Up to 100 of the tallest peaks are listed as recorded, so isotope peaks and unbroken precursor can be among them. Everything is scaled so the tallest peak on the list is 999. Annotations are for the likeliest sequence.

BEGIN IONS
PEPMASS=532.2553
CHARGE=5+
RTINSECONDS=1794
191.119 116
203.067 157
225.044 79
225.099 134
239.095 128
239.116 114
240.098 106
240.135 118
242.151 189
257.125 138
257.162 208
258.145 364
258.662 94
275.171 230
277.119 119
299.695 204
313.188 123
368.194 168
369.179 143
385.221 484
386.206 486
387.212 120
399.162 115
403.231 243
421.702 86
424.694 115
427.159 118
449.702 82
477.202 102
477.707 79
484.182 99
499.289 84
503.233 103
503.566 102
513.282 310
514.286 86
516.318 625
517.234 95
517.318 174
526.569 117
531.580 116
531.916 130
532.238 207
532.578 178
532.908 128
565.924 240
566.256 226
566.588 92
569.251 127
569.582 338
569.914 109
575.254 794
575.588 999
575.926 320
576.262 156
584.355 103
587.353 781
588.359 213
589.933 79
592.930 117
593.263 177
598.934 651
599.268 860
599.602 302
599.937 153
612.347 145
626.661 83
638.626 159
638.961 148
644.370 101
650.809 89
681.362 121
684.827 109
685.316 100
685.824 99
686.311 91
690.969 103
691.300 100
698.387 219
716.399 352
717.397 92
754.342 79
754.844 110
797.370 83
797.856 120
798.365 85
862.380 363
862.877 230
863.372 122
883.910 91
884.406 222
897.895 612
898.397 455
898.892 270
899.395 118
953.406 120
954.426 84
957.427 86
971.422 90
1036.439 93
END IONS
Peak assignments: 203.067: b2, 225.099: internal SH, 242.151: internal LQ, 257.125: internal QQ, 257.162: y2-H2O, 258.145: y2-NH3, 258.662: y4++, 275.171: y2, 277.119: internal FE, 313.188: internal ALQ, 385.221: y3-H2O, 386.206: y3-NH3, 387.212: y3-NH3 M+1, 399.162: a4, 403.231: y3, 427.159: b4, 477.202: b9++, 477.707: b9++ M+1, 484.182: b5, 499.289: y4-NH3, 503.233: b14+++, 503.566: b14+++ M+1, 516.318: y4, 517.318: y4 M+1, 575.254: b16+++, 575.588: b16+++ M+1, 575.926: b16+++ M+2, 576.262: b16+++ M+3, 587.353: y5, 588.359: y5 M+1, 598.934: b17+++, 599.268: b17+++ M+1, 599.602: b17+++ M+2, 599.937: b17+++ M+3, 690.969: b19+++, 691.300: b19+++ M+1, 698.387: y6-H2O, 716.399: y6, 717.397: y6 M+1, 797.856: b15++, 798.365: b15++ M+1, 862.380: b16++, 862.877: b16++ M+1, 863.372: b16++ M+2, 897.895: b17++, 898.397: b17++ M+1, 898.892: b17++ M+2, 899.395: b17++ M+3, 953.406: b9, 971.422: b18++
First choice: SDSHGPKEDGGFRHSEAFEALQQK - 99%
Mods: none
Matched intensity: 67%
Cleavages seen: 13 of 23
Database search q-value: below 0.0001
Observed mass: 2656.240 Da
Order taken from the database: S1-D2, S3-H4, P6-D9, G10-H14, Q23-K24

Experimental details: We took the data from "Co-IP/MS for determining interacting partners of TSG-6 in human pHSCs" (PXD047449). The sample was prepared from Homo sapiens. Sample conditions: material: primary hepatic stellate cells; treatment: recombinant His-tagged TSG-6; time: 2 h; extract: anti-His tag co-immunoprecipitation. Digestion of the proteins employed trypsin. Fragmentation was carried out by HCD, with Orbitrap Fusion as the instrument.